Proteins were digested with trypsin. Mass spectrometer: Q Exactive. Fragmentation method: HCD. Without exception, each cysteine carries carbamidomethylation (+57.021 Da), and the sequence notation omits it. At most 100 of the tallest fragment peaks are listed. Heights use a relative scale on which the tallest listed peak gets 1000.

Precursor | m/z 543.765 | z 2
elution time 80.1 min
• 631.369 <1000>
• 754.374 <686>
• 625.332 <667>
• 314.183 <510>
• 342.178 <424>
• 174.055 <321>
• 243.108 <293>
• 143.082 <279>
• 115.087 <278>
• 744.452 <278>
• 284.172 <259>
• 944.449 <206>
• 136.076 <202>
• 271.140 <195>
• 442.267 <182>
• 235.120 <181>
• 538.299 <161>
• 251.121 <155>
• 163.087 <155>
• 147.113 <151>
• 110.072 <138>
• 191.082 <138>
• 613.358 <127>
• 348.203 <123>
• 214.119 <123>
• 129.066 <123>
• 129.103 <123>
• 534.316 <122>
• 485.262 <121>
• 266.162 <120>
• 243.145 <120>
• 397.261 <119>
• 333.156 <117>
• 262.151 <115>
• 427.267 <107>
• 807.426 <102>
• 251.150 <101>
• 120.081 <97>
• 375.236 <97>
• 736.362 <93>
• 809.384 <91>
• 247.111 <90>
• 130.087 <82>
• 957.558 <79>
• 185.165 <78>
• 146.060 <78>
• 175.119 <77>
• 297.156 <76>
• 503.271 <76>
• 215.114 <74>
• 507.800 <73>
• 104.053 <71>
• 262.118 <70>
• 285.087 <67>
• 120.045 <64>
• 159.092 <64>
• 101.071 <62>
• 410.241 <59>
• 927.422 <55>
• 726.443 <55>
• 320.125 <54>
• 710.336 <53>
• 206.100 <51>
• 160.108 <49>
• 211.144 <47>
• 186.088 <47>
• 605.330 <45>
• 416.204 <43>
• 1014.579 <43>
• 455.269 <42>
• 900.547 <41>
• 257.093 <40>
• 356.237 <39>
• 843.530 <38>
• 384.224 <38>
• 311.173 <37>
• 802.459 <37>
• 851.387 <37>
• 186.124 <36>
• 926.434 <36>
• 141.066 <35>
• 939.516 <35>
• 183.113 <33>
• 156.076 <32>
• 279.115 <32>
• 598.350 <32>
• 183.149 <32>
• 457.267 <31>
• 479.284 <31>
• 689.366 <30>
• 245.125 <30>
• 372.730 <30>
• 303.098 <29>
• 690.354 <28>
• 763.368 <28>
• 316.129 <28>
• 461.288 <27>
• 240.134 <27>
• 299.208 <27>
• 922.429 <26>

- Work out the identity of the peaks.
  175.12 y1 +R; 262.15 y2 +S; 375.24 y3 +I; 538.30 y4 +Y; 625.33 y5 +S; 754.37 y6 +E; 944.45 y7 +W[Trp->Kynurenin]; 143.08 b2 +AA; 333.16 b3 +W[Trp->Kynurenin]; 245.13 y2-NH3; 736.36 y6-H2O; 926.43 y7-H2O; 927.42 y7-NH3; 115.09 a2; 136.08 Imm-Y; 159.09 Imm-W

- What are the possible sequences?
  AAW[Trp->Kynurenin]ESYISR
Estimated confidence: strong